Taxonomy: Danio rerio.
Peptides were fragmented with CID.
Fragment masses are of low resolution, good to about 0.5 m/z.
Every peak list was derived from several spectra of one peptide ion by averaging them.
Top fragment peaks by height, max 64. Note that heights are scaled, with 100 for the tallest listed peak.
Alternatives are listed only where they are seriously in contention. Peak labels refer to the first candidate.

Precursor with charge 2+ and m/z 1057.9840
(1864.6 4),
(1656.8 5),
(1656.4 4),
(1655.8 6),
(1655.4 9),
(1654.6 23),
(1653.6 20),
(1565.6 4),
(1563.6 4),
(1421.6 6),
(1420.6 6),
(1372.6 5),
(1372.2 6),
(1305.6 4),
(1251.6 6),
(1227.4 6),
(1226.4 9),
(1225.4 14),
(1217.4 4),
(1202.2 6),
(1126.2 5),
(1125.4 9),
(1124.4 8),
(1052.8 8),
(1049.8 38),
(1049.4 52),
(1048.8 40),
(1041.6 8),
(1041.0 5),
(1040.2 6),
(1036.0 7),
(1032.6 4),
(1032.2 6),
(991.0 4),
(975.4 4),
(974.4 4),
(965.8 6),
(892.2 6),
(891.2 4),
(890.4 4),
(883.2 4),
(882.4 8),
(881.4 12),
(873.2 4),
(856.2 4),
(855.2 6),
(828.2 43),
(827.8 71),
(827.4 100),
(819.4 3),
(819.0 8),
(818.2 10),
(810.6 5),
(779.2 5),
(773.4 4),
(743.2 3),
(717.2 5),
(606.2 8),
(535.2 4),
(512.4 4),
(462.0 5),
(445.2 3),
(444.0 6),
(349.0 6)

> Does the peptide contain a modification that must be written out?
Modifications to report: none.

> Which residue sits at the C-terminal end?
Lysine, i.e. K.

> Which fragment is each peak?
mz,ion
349.0,y3+
535.2,y4+
606.2,y5+
881.4,y7+
1124.4,y9+
1225.4,y10+
1372.6,y11+
1653.6,y14+
827.4,y14++
462.0,b4+
743.2,b7+
890.4,b8+
717.2,y6-NH3+
818.2,y14-H2O++
444.0,b4-H2O+
873.2,b8-NH3+
974.4,b9-NH3+
1217.4,b11-NH3+
1563.6,b14-NH3+
1864.6,b16-NH3+
1048.8,prec-H2O++
882.4,y7+ 13C
1226.4,y10+ 13C
1654.6,y14+ 13C

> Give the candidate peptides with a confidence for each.
QGFEPPSFTGWFQAWDSK
Conf.: very strong

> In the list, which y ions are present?
y3, y4, y5, y7, y9, y10, y11 and y14.

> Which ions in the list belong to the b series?
b4, b7 and b8.

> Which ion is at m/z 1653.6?
It is y14+ at m/z 1653.6: the last 14 residues (PPSFTGWFQAWDSK), charge 1+.

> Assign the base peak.
m/z 827.4 is due to y14++, that is, the last 14 residues (PPSFTGWFQAWDSK), charge 2+.